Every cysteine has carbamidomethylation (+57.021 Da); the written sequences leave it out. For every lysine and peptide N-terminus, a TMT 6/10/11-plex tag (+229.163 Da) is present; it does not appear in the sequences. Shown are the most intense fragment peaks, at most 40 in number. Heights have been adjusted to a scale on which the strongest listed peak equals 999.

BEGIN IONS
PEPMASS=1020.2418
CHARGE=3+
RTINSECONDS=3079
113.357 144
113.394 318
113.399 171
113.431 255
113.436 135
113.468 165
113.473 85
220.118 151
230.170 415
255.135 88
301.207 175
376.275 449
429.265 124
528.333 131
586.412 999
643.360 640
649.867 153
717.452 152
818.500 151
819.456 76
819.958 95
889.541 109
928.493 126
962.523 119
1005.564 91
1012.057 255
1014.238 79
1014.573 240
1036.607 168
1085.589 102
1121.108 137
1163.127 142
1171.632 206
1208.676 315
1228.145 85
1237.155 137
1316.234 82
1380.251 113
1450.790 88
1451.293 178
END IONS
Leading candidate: AGAVDGVEITRPIETNAVFATMPLK
Confidence in the match: near certain
Modifications: only the fixed ones
Formula: C131[13C]8H230N32[15N]2O40S
Calculated monoisotopic mass: 3057.6938 Da
Error: +3.2 ppm
Explained intensity: 74%
Bond coverage: 14 of 24
Taxon: Oceanidesulfovibrio marinus
Order not fixed by the main ion series: G2-A3, G6-E8, I9-R11, P12-E14, T15-A17, P23-L24
Ion assignments: 230.170: cleaved tag | 301.207: b1 | 376.275: y1 | 429.265: b3 | 528.333: b4 | 586.412: y3 | 643.360: b5 | 649.867: b11(2+) | 717.452: y4 | 818.500: y5 | 819.456: b14(2+) | 819.958: b14(2+) isotope | 889.541: y6 | 928.493: b8 | 962.523: b17(2+) | 1012.057: b18(2+) | 1014.238: precursor-H2O(3+) | 1014.573: precursor-H2O(3+) isotope | 1036.607: y7 | 1085.589: b19(2+) | 1121.108: b20(2+) | 1163.127: b21-NH3(2+) | 1171.632: b21(2+) | 1208.676: y20(2+) | 1228.145: b22-H2O(2+) | 1237.155: b22(2+)

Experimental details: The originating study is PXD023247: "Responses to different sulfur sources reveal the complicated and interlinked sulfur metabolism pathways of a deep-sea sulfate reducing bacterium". The biological source of the sample is Oceanidesulfovibrio marinus. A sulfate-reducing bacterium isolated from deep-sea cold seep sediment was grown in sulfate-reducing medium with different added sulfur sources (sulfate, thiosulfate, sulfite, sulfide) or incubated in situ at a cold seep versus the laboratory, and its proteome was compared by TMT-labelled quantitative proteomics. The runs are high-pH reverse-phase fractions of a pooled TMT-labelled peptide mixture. Sample details: run type: fraction series; strain: CS1; material: cells. Proteins were cut into peptides with trypsin. Fragment spectra were generated by HCD and measured on Q Exactive Plus.